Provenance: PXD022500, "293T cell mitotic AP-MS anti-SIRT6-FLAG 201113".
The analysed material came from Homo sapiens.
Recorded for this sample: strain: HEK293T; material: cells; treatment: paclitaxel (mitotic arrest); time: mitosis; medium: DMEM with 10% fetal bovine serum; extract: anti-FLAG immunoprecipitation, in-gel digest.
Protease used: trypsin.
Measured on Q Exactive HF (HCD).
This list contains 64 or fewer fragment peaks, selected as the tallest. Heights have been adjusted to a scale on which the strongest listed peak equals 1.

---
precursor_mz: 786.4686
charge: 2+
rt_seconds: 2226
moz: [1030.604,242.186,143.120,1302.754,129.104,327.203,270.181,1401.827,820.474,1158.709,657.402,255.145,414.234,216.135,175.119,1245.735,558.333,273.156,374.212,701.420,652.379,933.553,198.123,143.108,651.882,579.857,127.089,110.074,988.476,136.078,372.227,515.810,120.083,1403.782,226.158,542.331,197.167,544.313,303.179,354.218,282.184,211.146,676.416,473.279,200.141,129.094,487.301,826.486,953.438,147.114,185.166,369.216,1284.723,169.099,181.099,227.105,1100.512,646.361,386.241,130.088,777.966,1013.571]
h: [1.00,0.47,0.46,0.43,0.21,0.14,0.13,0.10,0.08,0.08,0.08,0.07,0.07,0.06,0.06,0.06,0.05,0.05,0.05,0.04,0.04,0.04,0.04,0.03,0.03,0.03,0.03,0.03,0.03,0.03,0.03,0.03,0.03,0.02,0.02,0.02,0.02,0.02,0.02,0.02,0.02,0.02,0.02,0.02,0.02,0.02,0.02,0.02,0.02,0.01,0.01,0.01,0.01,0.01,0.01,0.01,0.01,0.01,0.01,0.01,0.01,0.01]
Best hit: [Carbamidomethyl]-IVGSKPLYVALAQR
Estimated probability: 85%
Alternatives: something unlisted (prob. 15%)
Modifications: carbamidomethylation on the N-terminus; Precursor error: +2.0 ppm; Share of listed intensity explained: 86%; Stretches of unproven order: none
Peak identities: 136.08 Y immonium; 143.12 a1; 175.12 y1; 198.12 SK-H2O internal; 211.15 PL internal; 216.14 SK internal; 226.16 KP internal; 242.19 a2; 255.15 GSK-H2O internal; 270.18 b2; 273.16 GSK internal; 303.18 y2; 327.20 b3; 372.23 VGSK internal; 374.21 y3; 386.24 a4; 414.23 b4; 473.28 PLYV internal; 487.30 y4; 515.81 y9^2; 542.33 b5; 544.31 PLYVA internal; 558.33 y5; 579.86 y10^2; 651.88 y12^2; 652.38 y12^2 isotope; 657.40 y6; 701.42 y13^2; 777.97 precursor-NH3^2; 820.47 y7; 933.55 y8; 1013.57 y9-NH3; 1030.60 y9; 1158.71 y10; 1245.74 y11; 1284.72 y12-H2O; 1302.75 y12; 1401.83 y13